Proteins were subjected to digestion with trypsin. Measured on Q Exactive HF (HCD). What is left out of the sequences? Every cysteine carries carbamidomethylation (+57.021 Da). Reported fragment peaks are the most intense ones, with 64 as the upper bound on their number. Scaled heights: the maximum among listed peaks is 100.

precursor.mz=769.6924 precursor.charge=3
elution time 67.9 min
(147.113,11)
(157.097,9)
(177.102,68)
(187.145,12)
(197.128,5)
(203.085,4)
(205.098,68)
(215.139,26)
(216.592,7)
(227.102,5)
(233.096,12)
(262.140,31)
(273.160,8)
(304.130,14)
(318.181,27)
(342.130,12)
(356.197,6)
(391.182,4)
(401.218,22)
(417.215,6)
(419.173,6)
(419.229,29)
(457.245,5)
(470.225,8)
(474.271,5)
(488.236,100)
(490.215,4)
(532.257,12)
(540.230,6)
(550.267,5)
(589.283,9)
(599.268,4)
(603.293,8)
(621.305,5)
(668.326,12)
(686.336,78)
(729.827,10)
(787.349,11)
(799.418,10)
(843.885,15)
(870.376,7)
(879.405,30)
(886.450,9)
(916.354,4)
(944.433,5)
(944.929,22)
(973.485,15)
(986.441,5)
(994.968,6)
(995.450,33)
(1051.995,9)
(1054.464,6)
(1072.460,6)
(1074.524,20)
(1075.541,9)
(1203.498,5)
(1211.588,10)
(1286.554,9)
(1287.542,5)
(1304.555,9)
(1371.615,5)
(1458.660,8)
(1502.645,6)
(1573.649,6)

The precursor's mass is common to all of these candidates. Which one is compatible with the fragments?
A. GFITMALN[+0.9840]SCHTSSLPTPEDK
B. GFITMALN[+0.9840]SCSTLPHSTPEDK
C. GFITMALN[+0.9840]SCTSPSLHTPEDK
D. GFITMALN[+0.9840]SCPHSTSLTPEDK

Option A, GFITMALN[+0.9840]SCHTSSLPTPEDK. Count the b and y ions that match: 25 for A, 21 for B, 21 for C and 21 for D.

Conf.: secure, 99%
Peak annotations: {"y1": 147.113, "a2": 177.102, "int. IT-CO": 187.145, "int. IT-H2O": 197.128, "int. MA": 203.085, "b2": 205.098, "int. IT": 215.139, "int. PE": 227.102, "int. TM": 233.096, "y2": 262.140, "b3": 318.181, "int. PED": 342.130, "y3": 391.182, "b4-H2O": 401.218, "int. ITMA": 417.215, "b4": 419.229, "y4-H2O": 470.225, "y4": 488.236, "b5-H2O": 532.257, "int. PTPED": 540.230, "b5": 550.267, "y5": 589.283, "b6-H2O": 603.293, "b6": 621.305, "y6-H2O": 668.326, "y6": 686.336, "y13^2+": 729.827, "y14^2+": 787.349, "y7": 799.418, "y15^2+": 843.885, "y16^2+": 879.405, "y8": 886.450, "y17^2+": 944.929, "y9": 973.485, "y18-H2O^2+": 986.441, "y18^2+": 995.450, "y19^2+": 1051.995, "b20-NH3^2+": 1072.460, "y10": 1074.524, "y11": 1211.588, "y12": 1371.615, "y13": 1458.660}